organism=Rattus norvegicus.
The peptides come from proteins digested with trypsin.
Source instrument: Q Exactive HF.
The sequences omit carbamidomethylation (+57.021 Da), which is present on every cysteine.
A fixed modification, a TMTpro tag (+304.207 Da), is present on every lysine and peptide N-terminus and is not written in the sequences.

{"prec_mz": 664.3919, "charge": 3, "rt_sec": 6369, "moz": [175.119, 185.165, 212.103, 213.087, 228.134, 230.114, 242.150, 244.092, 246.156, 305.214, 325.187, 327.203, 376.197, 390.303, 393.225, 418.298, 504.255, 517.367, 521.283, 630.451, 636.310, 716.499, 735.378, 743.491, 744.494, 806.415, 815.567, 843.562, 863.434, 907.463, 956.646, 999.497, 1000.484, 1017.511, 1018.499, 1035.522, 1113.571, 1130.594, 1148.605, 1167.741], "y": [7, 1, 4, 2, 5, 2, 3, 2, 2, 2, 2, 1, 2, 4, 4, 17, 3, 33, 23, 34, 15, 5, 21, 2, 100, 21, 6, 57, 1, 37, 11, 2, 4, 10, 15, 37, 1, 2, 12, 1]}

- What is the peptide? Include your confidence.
  IVLNVIQTAVDQFAR
Est. probability: 99%

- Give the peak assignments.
  744.494 is b4+ | 843.562 is b5+ | 907.463 is y8+ | 1035.522 is y9+ | 630.451 is b3+ | 517.367 is b2+ | 521.283 is y4+ | 735.378 is y6+ | 806.415 is y7+ | 418.298 is b1+ | 1018.499 is y9-NH3+ | 636.310 is y5+ | 1148.605 is y10+ | 956.646 is b6+ | 1017.511 is y9-H2O+ | 175.119 is y1+ | 815.567 is a5+ | 716.499 is a4+ | 228.134 is LN internal | 212.103 is QT-H2O internal | 390.303 is a1+ | 393.225 is y3+ | 504.255 is y4-NH3+ | 242.150 is IQ internal | 1130.594 is y10-H2O+ | 246.156 is y2+ | 230.114 is QT internal | 244.092 is DQ internal | 376.197 is y3-NH3+ | 305.214 is cleaved tag | 327.203 is VLN internal | 1167.741 is b8-H2O+